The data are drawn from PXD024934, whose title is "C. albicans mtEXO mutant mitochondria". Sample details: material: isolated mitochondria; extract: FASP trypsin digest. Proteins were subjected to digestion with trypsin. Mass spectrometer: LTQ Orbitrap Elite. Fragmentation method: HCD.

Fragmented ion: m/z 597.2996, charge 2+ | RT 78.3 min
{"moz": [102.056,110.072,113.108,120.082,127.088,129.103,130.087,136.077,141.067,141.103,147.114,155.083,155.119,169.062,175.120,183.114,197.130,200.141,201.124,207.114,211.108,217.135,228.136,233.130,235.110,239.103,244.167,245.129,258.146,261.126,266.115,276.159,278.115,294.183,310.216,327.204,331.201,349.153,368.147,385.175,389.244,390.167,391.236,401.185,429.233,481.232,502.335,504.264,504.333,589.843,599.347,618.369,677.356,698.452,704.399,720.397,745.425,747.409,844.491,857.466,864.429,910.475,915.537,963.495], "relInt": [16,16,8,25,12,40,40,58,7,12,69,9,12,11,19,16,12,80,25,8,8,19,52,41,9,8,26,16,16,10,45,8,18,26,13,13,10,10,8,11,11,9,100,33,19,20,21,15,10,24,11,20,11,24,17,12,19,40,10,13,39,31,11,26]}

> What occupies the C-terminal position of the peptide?
That is lysine (K).

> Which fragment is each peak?
m/z 102.056: a1
m/z 120.082: immonium F
m/z 129.103: y1-H2O
m/z 130.087: y1-NH3
m/z 136.077: immonium Y
m/z 147.114: y1
m/z 169.062: b2-H2O
m/z 266.115: b3-H2O
m/z 294.183: y2
m/z 390.167: internal PYE
m/z 391.236: y3
m/z 504.264: y8++
m/z 618.369: y5
m/z 747.409: y6
m/z 910.475: y7

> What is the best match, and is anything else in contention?
EGPYENLPFK (near certain)
Likely interfering peptide: YNAVEILQSR (2+), giving y1 175.120, b2 278.115, b3 349.153, y6 745.425, y7 844.491, y8 915.537